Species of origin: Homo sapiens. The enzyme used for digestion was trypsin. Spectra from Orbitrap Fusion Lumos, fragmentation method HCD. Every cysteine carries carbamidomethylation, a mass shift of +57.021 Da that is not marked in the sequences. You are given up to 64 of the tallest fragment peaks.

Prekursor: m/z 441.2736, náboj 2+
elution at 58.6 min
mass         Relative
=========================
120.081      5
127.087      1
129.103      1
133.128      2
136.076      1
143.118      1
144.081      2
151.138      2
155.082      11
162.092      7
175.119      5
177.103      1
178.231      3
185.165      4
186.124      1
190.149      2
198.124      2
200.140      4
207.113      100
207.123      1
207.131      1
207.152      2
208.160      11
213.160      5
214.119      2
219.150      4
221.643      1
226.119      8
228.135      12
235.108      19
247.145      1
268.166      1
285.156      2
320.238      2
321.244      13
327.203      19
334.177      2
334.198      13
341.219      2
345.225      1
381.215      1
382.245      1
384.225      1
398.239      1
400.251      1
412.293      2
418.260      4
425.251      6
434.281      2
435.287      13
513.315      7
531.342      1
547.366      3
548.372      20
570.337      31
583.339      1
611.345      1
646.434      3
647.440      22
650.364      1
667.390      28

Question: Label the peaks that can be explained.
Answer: 120.081: F immonium, 133.128: y1-18, 151.138: y1, 185.165: internal VL-28, 190.149: y2-18, 200.140: internal LN-28, 207.113: a2, 208.160: y2, 213.160: internal VL, 219.150: internal FV-28, 228.135: internal LN, 235.108: b2, 247.145: internal FV, 285.156: internal NLG, 321.244: y3, 327.203: internal VLN, 334.177: b3, 341.219: internal LNL, 398.239: internal LNLG, 418.260: y4-17, 435.287: y4, 531.342: y5-17, 548.372: y5, 647.440: y6

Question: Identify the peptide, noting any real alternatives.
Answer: SFVLNLGK[Label:2H(4)]
P(correct): 99%

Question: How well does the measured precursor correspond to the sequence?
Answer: Since the calculated m/z is 441.2733, the error works out to +0.7 ppm.

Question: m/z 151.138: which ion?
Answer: The ion at m/z 151.138 is y1, corresponding to the last residue (K), charge 1+.